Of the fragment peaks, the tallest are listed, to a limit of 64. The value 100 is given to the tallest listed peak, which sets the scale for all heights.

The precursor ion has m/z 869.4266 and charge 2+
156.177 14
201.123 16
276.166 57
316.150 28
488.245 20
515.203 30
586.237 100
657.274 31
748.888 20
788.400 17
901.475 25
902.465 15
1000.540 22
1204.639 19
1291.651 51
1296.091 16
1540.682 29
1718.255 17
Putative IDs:
1. SLDMSGFVLSNVPDTR [99%]
Precursor mass error: -1.0 ppm | Neutral mass: 1736.839 Da | Stretches of unproven order: S1-L2, G6-F7, L9-V12, P13-D14, T15-R16
Peak assignments: 276.166 y(2) | 488.245 y(4) | 901.475 y(8) | 1000.540 y(9) | 1204.639 y(11) | 1291.651 y(12) | 201.123 b(2) | 316.150 b(3)

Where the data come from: The study's record names Spodoptera frugiperda and Trichoplusia ni. The sample: strain: High Five; material: cells; extract: tryptic peptides, high pH reversed-phase prefractionated; method: MaxQuant Andromeda peak list, HCD FTMS. Peptides were generated by digestion with trypsin. Fragments with a clear isotope pattern were recalculated as singly charged ions.